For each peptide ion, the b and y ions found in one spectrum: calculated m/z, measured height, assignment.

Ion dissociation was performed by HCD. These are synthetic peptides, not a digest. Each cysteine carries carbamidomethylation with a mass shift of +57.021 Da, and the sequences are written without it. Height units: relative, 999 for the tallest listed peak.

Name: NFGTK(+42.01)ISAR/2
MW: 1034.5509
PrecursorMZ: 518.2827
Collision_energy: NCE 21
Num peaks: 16
175.119 30 y1
246.156 60 y2
262.119 370 b2
319.140 50 b3
333.188 170 y3
359.216 10 y6^2
387.727 50 y7^2
420.188 50 b4
446.272 160 y4
461.261 280 y8^2
590.293 40 b5
616.378 160 y5
703.377 40 b6
717.425 130 y6
774.447 999 y7
921.515 40 y8

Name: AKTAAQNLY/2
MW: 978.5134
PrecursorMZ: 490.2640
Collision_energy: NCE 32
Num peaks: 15
182.081 999 y1
200.139 410 b2
286.164 110 b6^2
295.165 170 y2
301.187 50 b3
343.185 180 b7^2
372.224 110 b4
399.727 50 b8^2
409.208 30 y3
443.261 150 b5
537.267 40 y4
571.320 240 b6
685.363 709 b7
798.447 220 b8
908.484 10 y8

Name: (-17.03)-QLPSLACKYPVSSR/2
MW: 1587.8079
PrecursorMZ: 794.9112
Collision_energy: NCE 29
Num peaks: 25
175.119 80 y1
262.151 50 y2
322.176 90 b3
349.183 150 y3
409.208 240 b4
448.251 40 y4
498.750 90 y8^2
522.292 200 b5
534.269 120 y9^2
545.304 929 y5
590.811 140 y10^2
593.329 210 b6
634.327 50 y11^2
682.853 999 y12^2
708.367 569 y6
753.360 30 b7
836.462 310 y7
881.455 10 b8
996.493 579 y8
1044.518 190 b9
1067.530 529 y9
1180.614 60 y10
1240.639 30 b11
1267.646 90 y11
1364.699 10 y12

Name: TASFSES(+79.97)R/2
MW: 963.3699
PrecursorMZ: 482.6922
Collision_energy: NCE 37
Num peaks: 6
173.092 999 b2
175.119 589 y1
260.124 120 b3
342.117 40 y2
558.192 130 y4
792.292 100 y6

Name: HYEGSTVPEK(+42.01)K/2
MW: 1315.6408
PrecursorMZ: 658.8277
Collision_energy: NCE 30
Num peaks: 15
147.113 160 y1
301.130 609 b2
317.218 370 y2
430.172 30 b3
446.261 30 y3
543.314 999 y4
642.382 50 y5
675.273 50 b6
743.430 30 y6
774.342 350 b7
887.483 190 y8
1000.437 100 b9
1016.526 460 y9
1170.543 40 b10
1179.589 280 y10

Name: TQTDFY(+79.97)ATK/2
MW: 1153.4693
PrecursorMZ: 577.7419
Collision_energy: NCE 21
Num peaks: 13
147.113 20 y1
230.114 599 b2
248.160 10 y2
319.198 20 y3
331.161 80 b3
446.188 30 b4
527.218 40 y8^2
562.227 40 y4
593.257 10 b5
709.296 70 y5
824.323 200 y6
925.370 999 y7
1008.371 20 b8

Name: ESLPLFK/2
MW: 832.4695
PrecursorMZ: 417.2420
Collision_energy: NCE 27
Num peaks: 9
147.113 90 y1
217.082 30 b2
252.663 310 y4^2
294.181 320 y2
309.205 30 y5^2
407.265 150 y3
504.318 999 y4
617.402 70 y5
704.434 40 y6

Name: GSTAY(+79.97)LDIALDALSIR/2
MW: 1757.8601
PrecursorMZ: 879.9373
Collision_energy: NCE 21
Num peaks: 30
175.119 140 y1
246.108 10 b3
288.203 90 y2
317.146 70 b4
375.235 440 y3
488.319 140 y4
559.356 150 y5
560.175 230 b5
673.259 170 b6
674.383 450 y6
721.868 20 y12^2
757.387 110 y13^2
787.467 450 y7
788.286 220 b7
807.911 190 y14^2
851.427 40 y15^2
858.504 999 y8
901.370 460 b8
971.588 220 y9
972.407 230 b9
1085.491 190 b10
1086.615 410 y10
1199.699 330 y11
1200.518 60 b11
1271.556 80 b12
1384.640 120 b13
1442.729 170 y12
1471.672 10 b14
1513.766 10 y13
1584.756 40 b15

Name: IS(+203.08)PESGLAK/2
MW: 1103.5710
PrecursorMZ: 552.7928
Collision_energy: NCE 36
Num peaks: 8
147.113 230 y1
218.150 60 y2
331.234 50 y3
351.195 220 y7^2
388.255 150 y4
475.287 250 y5
604.330 60 y6
701.383 999 y7

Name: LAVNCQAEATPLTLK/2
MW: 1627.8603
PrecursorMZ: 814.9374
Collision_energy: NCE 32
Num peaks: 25
147.113 150 y1
185.128 639 b2
260.197 160 y2
284.197 150 b3
361.245 290 y3
398.240 160 b4
474.329 60 y4
558.270 70 b5
571.381 999 y5
616.321 100 y11^2
672.429 290 y6
673.343 30 y12^2
686.329 30 b6
722.877 10 y13^2
743.466 350 y7
757.366 20 b7
872.509 440 y8
886.409 20 b8
943.546 609 y9
957.446 20 b9
1058.494 30 b10
1071.604 240 y10
1231.635 220 y11
1345.678 220 y12
1444.746 40 y13

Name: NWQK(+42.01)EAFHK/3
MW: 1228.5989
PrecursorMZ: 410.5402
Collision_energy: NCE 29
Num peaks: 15
147.113 659 y1
251.642 200 y4^2
284.172 769 y2
300.150 110 b4^2
301.130 130 b2
316.164 40 y5^2
401.216 500 y6^2
429.188 240 b3
431.240 549 y3
465.246 500 y7^2
502.277 999 y4
599.294 90 b4
631.320 639 y5
801.425 390 y6
929.484 90 y7

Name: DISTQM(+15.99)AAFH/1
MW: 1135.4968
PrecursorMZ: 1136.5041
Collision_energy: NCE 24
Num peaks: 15
156.077 110 y1
303.145 240 y2
316.150 30 b3
374.182 360 y3
445.219 420 y4
545.257 90 b5
592.255 360 y5
692.292 190 b6
720.313 150 y6
763.329 430 b7
821.361 200 y7
834.366 999 b8
908.393 340 y8
981.435 959 b9
1021.477 400 y9